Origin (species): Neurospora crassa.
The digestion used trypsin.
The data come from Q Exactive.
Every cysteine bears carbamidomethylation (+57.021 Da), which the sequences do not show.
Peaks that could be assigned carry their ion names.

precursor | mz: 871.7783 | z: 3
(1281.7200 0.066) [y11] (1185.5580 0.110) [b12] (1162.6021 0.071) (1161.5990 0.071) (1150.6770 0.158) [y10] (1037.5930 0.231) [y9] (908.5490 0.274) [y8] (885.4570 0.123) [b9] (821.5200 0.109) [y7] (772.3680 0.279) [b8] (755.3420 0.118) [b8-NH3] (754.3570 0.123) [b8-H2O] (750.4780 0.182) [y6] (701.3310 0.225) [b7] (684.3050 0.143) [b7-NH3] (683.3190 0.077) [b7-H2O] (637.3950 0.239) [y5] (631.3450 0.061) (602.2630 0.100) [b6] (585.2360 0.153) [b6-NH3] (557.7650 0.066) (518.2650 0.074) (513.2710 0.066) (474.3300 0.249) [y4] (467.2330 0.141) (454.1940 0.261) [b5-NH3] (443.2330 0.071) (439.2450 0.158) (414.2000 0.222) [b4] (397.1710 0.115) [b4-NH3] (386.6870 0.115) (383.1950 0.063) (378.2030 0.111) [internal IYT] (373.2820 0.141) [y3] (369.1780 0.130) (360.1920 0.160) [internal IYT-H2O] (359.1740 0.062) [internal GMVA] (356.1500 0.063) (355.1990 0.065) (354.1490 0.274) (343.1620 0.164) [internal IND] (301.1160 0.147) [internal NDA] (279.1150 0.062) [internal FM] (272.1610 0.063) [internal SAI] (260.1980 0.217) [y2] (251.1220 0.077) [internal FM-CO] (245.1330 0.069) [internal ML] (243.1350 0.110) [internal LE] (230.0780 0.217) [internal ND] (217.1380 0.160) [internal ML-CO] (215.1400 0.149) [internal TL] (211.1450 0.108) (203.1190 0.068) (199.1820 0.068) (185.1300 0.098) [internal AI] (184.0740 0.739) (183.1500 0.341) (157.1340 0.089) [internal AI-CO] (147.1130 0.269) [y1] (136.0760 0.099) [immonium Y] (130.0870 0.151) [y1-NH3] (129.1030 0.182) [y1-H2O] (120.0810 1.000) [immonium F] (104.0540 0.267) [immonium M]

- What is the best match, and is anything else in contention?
  QEGVGMVAINDAFMLESAIYTLLK
Reliability: very strong, 99%

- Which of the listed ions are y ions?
  y1, y2, y3, y4, y5, y6, y7, y8, y9, y10 and y11.

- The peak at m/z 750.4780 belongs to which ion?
  m/z 750.4780 is y6: the last 6 residues (IYTLLK), charge 1+.

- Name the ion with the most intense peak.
  m/z 120.0810 is immonium F: the immonium ion of phenylalanine.

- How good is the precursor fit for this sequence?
  A theoretical m/z of 871.7816 puts the error at -3.8 ppm.